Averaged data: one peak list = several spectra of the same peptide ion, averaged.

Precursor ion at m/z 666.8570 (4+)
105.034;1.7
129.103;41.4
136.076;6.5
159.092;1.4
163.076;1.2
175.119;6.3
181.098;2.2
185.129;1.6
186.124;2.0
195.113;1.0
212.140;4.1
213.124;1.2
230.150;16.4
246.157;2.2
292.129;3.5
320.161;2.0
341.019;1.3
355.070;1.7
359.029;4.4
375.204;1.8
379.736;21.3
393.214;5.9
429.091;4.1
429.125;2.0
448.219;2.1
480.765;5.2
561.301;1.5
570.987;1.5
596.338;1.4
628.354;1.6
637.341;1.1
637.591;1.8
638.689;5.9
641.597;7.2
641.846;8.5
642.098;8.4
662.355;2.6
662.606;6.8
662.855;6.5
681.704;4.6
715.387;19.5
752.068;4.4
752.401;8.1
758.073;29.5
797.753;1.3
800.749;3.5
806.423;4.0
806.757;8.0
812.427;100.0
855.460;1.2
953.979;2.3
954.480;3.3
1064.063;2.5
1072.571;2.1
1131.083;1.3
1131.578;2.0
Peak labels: 175.119: y1, 379.736: y6^2, 480.765: y8^2, 715.387: y12^2, 638.689: y16^3, 681.704: y17^3, 1072.571: y18^2, 758.073: y19^3, 812.427: y20^3, 641.597: y21^4, 230.150: b2, 393.214: b3, 953.979: b16^2, 628.354: y5-NH3, 1064.063: y18-NH3^2, 212.140: b2-H2O, 213.124: b2-NH3, 375.204: b3-H2O, 662.355: parent-H2O^4, 662.606: parent-NH3^4, 292.129: int YQ, 136.076: immonium Y, 641.846: y21^4 M+1, 642.098: y21^4 M+2, 662.855: parent-NH3^4 M+1, 954.480: b16^2 M+1
Call: TKYQTEQSLRQLVESDINSLRR
Confidence: 90%
Chemical formula: C112H190N36O39 | Monoisotopic mass: 2663.3991 Da | Intensity explained: 71% | Residues the ladder does not order: Q7-R10, Q11-E14, S15-D16, I17-R21

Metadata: Sample origin: Homo sapiens. Fragmentation by HCD.